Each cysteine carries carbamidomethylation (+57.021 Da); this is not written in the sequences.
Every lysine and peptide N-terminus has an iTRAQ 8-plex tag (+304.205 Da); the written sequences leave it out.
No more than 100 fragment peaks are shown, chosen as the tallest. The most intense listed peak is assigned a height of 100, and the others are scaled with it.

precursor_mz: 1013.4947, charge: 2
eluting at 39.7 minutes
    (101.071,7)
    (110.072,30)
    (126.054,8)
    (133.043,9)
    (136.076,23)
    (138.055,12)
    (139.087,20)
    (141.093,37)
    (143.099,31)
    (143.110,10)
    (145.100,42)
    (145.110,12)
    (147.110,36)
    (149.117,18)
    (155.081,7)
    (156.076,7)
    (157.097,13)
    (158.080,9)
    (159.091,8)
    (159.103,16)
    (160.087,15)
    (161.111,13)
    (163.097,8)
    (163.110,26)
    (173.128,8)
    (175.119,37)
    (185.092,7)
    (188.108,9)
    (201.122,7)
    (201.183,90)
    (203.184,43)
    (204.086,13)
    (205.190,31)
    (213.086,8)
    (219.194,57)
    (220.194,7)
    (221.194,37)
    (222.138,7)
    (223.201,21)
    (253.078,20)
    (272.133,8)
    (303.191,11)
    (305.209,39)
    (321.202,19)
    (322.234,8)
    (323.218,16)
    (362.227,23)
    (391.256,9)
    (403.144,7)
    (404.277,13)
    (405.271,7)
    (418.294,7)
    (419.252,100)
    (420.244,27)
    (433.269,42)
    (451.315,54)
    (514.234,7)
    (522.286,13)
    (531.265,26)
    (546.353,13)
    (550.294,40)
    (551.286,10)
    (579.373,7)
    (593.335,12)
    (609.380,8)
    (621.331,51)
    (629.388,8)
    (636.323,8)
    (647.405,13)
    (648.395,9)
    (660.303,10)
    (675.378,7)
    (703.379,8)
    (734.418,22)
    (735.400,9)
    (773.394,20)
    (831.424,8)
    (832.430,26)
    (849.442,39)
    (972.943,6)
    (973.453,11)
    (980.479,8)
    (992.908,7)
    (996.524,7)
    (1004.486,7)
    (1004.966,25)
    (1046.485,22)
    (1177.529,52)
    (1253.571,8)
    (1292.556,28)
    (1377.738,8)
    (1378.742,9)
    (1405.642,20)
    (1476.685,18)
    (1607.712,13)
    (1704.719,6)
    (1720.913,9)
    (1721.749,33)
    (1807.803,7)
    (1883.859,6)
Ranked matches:
1. NMAIDMGSEIENQNR [fairly confident, 90%]
PTMs: only the fixed ones | Calculated monoisotopic mass: 2024.9562 Da | Precursor mass error: +9.2 ppm | Intensity explained: 33% | From protein: Synaptosomal-associated protein (C7M84_013203, A0A423SWU4) | Protein positions: 167-181 | Taxon: Penaeus vannamei | Neutral mass: 2024.975 Da | Residues the ladder does not order: G7-E9, N12-N14
Annotation:
419.252	b1+
1177.529	y10+
621.331	b3+
550.294	b2+
849.442	b5+
175.119	y1+
1292.556	y11+
832.430	b5-NH3+
531.265	y4+
1004.966	precursor-NH3++
1046.485	y9+
734.418	b4+
773.394	y6+
1405.642	y12+
1476.685	y13+
1607.712	y14+
593.335	a3+
660.303	y5+
391.256	a1+
980.479	b6+
831.424	b5-H2O+
272.133	y2-NH3+
1253.571	b9+
1004.486	precursor-H2O++
514.234	y4-NH3+
101.071	imm. Q

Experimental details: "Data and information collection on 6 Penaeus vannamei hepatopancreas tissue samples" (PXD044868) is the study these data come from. The sample is from Penaeus vannamei. Sample conditions: material: hepatopancreas; treatment: white spot syndrome virus infection; time: 12 h post infection. Proteolysis: trypsin. Instrument: Q Exactive HF.